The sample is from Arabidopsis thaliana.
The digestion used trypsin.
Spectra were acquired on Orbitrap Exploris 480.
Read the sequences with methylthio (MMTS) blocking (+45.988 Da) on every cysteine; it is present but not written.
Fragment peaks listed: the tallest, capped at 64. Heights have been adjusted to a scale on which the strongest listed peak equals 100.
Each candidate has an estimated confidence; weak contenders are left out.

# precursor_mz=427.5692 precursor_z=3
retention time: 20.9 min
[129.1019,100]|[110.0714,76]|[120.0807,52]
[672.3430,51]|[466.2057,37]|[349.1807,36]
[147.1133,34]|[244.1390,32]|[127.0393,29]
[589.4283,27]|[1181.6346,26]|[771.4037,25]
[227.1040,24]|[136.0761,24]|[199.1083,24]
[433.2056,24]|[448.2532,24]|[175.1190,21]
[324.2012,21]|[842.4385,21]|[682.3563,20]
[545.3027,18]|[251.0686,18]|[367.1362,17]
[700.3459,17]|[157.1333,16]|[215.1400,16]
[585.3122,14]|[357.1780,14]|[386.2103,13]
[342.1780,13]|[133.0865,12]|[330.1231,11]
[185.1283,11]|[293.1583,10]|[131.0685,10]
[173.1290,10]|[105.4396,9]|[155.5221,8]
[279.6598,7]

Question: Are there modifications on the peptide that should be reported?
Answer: No modification to report.

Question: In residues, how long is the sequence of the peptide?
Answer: The peptide has 12 residues.

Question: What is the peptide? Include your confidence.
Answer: VPEIAVSHVSSR
Confidence: secure
Also possible: none close

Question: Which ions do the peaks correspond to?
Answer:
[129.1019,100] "?"|[110.0714,76] "Imm-H"|[120.0807,52] "?"
[672.3430,51] "y6"|[466.2057,37] "?"|[349.1807,36] "y3"
[147.1133,34] "?"|[244.1390,32] "y2-H2O"|[127.0393,29] "?"
[589.4283,27] "?"|[1181.6346,26] "y11"|[771.4037,25] "y7"
[227.1040,24] "?"|[136.0761,24] "?"|[199.1083,24] "?"
[433.2056,24] "?"|[448.2532,24] "y4"|[175.1190,21] "y1"
[324.2012,21] "?"|[842.4385,21] "y8"|[682.3563,20] "?"
[545.3027,18] "?"|[251.0686,18] "?"|[367.1362,17] "?"
[700.3459,17] "?"|[157.1333,16] "?"|[215.1400,16] "?"
[585.3122,14] "y5"|[357.1780,14] "?"|[386.2103,13] "y7²⁺"
[342.1780,13] "?"|[133.0865,12] "?"|[330.1231,11] "?"
[185.1283,11] "?"|[293.1583,10] "y5²⁺"|[131.0685,10] "?"
[173.1290,10] "?"|[105.4396,9] "?"|[155.5221,8] "?"
[279.6598,7] "?"

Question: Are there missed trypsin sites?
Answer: Zero.

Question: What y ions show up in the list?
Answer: y1, y3, y4, y5, y6, y7, y8 and y11.

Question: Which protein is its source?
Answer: Pumilio homolog 24 (APUM24, Q9LRZ3), residues 123 to 134 (other genes whose proteins hold it: 1).

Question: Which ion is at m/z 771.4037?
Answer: Ion: y7. m/z: 771.4037. Corresponds to the last 7 residues (VSHVSSR), charge 1+.